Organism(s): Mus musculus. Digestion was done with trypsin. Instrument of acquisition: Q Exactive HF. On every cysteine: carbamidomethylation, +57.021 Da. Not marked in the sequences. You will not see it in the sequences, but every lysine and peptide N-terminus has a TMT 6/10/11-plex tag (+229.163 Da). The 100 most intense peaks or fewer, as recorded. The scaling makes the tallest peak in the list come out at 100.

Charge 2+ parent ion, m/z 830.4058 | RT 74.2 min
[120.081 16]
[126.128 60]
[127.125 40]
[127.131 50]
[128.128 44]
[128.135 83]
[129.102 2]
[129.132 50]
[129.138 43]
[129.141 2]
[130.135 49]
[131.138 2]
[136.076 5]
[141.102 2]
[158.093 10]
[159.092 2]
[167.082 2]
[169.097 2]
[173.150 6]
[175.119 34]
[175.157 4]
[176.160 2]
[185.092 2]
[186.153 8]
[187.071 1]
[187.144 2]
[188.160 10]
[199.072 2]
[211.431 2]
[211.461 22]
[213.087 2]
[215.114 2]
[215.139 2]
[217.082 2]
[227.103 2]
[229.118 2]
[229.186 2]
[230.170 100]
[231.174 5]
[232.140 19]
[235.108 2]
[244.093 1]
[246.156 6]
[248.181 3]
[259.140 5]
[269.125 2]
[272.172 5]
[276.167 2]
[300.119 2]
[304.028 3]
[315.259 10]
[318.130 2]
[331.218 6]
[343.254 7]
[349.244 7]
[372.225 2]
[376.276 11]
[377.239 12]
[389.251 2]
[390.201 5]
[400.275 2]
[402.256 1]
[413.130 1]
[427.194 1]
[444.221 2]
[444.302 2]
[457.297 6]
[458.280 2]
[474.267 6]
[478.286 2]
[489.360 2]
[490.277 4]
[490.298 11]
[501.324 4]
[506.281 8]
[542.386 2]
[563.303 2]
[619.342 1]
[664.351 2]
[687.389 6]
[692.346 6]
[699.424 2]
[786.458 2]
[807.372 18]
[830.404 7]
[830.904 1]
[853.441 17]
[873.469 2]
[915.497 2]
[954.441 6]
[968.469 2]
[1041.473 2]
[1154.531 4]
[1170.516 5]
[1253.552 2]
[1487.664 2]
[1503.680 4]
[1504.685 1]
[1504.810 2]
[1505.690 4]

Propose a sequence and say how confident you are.
FEGEDFSETLTR - very strong

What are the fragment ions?
120.081 (F immonium) | 126.128 (reporter) | 127.125 (reporter) | 127.131 (reporter) | 128.128 (reporter) | 128.135 (reporter) | 129.132 (reporter) | 129.138 (reporter) | 129.141 (reporter) | 130.135 (reporter) | 131.138 (reporter) | 158.093 (y1-NH3) | 175.119 (y1) | 230.170 (cleaved tag) | 231.174 (cleaved tag isotope) | 259.140 (y2-NH3) | 276.167 (y2) | 300.119 (int. SET-H2O) | 318.130 (int. SET) | 349.244 (a1) | 372.225 (y3-NH3) | 377.239 (b1) | 389.251 (y3) | 478.286 (a2) | 490.298 (y4) | 506.281 (b2) | 563.303 (b3) | 619.342 (y5) | 664.351 (a4) | 692.346 (b4) | 807.372 (b5) | 830.404 (precursor^2) | 830.904 (precursor^2 isotope) | 853.441 (y7) | 954.441 (b6) | 968.469 (y8) | 1041.473 (b7) | 1154.531 (y10) | 1170.516 (b8) | 1253.552 (b9-H2O)

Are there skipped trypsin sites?
Zero missed sites.

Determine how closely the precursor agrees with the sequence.
The theoretical m/z is 830.4068, which gives an error of -1.2 ppm.